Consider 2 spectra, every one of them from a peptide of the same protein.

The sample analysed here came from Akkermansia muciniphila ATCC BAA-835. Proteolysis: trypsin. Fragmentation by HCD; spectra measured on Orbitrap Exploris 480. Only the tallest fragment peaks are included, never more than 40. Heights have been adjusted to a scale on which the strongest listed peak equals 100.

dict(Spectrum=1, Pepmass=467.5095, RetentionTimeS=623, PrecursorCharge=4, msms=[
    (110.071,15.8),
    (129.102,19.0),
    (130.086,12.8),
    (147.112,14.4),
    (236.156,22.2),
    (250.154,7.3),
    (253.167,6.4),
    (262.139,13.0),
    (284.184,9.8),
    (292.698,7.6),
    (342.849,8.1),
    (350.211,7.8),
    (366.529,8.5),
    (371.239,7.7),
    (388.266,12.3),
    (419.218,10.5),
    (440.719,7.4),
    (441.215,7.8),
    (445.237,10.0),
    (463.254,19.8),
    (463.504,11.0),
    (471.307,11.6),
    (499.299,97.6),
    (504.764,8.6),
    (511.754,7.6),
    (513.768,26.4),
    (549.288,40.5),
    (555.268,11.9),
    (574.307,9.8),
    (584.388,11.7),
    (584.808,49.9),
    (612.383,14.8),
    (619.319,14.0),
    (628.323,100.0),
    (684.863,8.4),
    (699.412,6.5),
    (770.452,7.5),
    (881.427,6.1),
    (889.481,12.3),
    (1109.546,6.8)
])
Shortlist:
#1 IRTQISAAHTREQLDK (confidence 0.99)
Identified fragments: [(110.071, "imm(H)"), (129.102, "y1-H2O"), (130.086, "y1-NH3"), (147.112, "y1"), (250.154, "b4++"), (253.167, "b2-NH3"), (262.139, "y2"), (342.849, "y8+++"), (350.211, "b6++"), (366.529, "y9+++"), (371.239, "b3"), (419.218, "y11+++"), (445.237, "y7++"), (463.254, "prec-NH3++++"), (463.504, "prec-NH3++++ 13C"), (499.299, "b4"), (504.764, "y8-H2O++"), (513.768, "y8++"), (549.288, "y9++"), (574.307, "b15+++"), (584.388, "a5"), (584.808, "y10++"), (612.383, "b5"), (619.319, "y11-H2O++"), (628.323, "y11++"), (684.863, "y12++"), (699.412, "b6"), (770.452, "b7"), (889.481, "y7")]

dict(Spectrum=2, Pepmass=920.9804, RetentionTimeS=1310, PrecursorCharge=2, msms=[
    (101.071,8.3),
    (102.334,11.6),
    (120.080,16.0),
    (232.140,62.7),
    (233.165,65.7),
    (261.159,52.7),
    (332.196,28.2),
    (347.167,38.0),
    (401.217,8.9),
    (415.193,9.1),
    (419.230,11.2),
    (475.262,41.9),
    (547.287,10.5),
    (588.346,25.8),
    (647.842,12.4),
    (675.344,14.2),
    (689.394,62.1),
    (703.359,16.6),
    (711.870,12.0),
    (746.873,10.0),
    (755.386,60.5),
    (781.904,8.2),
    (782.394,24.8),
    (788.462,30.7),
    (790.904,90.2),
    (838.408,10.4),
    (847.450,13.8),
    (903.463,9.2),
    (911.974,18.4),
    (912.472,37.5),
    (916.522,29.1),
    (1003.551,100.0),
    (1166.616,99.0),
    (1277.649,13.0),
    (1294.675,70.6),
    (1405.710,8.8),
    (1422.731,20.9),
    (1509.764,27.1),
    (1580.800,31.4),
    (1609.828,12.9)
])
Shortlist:
#1 FIASQQYSQVTLKDGR (confidence 0.99)
Identified fragments: [(101.071, "imm(Q)"), (120.080, "imm(F)"), (232.140, "y2"), (233.165, "a2"), (261.159, "b2"), (332.196, "b3"), (347.167, "y3"), (401.217, "b4-H2O"), (415.193, "ASQQ internal"), (419.230, "b4"), (475.262, "y4"), (547.287, "b5"), (588.346, "y5"), (647.842, "y11++"), (675.344, "b6"), (689.394, "y6"), (703.359, "y12-NH3++"), (711.870, "y12++"), (746.873, "y13-NH3++"), (755.386, "y13++"), (781.904, "y14-H2O++"), (782.394, "y14-NH3++"), (788.462, "y7"), (790.904, "y14++"), (838.408, "b7"), (847.450, "y15++"), (911.974, "prec-H2O++"), (912.472, "prec-NH3++"), (916.522, "y8"), (1003.551, "y9"), (1166.616, "y10"), (1277.649, "y11-NH3"), (1294.675, "y11"), (1405.710, "y12-NH3"), (1422.731, "y12"), (1509.764, "y13"), (1580.800, "y14"), (1609.828, "b14")]

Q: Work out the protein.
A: 2-amino-3-ketobutyrate coenzyme A ligase (kbl, B2ULD3).

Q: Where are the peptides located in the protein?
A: FIASQQYSQVTLKDGR (28-43), IRTQISAAHTREQLDK (368-383).

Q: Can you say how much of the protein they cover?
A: That is 32 of 399 residues, so 8%.